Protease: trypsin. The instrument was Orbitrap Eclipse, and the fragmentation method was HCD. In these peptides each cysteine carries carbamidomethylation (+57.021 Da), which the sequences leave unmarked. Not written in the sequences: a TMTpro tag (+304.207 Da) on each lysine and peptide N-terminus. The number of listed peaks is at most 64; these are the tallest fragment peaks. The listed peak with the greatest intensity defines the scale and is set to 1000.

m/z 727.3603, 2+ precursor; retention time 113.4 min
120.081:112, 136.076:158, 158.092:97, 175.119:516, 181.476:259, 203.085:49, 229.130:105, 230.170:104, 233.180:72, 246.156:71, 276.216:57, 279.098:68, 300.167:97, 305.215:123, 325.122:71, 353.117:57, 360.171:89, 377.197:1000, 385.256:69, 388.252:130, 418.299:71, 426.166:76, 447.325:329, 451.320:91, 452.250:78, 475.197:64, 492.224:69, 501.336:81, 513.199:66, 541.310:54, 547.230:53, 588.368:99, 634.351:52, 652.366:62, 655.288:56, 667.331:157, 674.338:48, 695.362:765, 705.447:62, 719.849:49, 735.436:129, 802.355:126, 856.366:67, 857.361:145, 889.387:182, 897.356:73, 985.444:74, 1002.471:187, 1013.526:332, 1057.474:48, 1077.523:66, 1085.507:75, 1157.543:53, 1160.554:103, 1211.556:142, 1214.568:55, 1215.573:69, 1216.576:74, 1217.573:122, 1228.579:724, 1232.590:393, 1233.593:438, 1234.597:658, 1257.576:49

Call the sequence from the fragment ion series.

Precursor record: m/z 727.3603 | charge 2+ | neutral mass 1452.706 Da.

y series, C-terminal residue first, counted from water plus a proton (19.018):
y1 175.119: +156.101 = R
y2 246.156: +71.037 = A
y3 377.197: +131.041 = M
y4 492.224: +115.027 = D
y5 655.288: +163.064 = Y
y6 802.355: +147.067 = F
y7 889.387: +87.032 = S
y8 1002.471: +113.084 = L/I
Between the last y ion and the whole peptide (MH+): 451.24 = M(+15.99) with the terminal +304.21

Start at 1.007 (a proton) and follow the b series from the N-terminus:
b1 452.250: +451.243 = M(+15.99) with the terminal +304.21
b3 652.366: +200.116 = a gap (could be L/I + S, or T + V, in either order)
b ion 1077.523: +425.157 = unidentified residues
From the last b ion to the whole peptide (MH+ - H2O): 358.18 = unidentified residues

The matching sequence is M(+15.99)ISFYDMAR, which has a calculated mass of 1452.707 Da. The steps do not tell L from I, so the letters chosen there are not shown by the ladders.

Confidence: 99%
Marked peaks: 377.197 = y3, 695.362 = prec-CH4SO 2+, 175.119 = y1, 1013.526 = b6-CH4SO, 1002.471 = y8, 889.387 = y7, 136.076 = immonium Y, 735.436 = b4-CH4SO, 802.355 = y6, 305.215 = tag ion, 120.081 = immonium F, 229.130 = y2-NH3, 588.368 = b3-CH4SO, 158.092 = y1-NH3, 360.171 = y3-NH3, 501.336 = b2-CH4SO, 452.250 = b1, 426.166 = int FYD, 985.444 = y8-NH3, 246.156 = y2, 492.224 = y4, 1077.523 = b6, 513.199 = int SFYD, 475.197 = y4-NH3, 652.366 = b3, 655.288 = y5, 634.351 = b3-H2O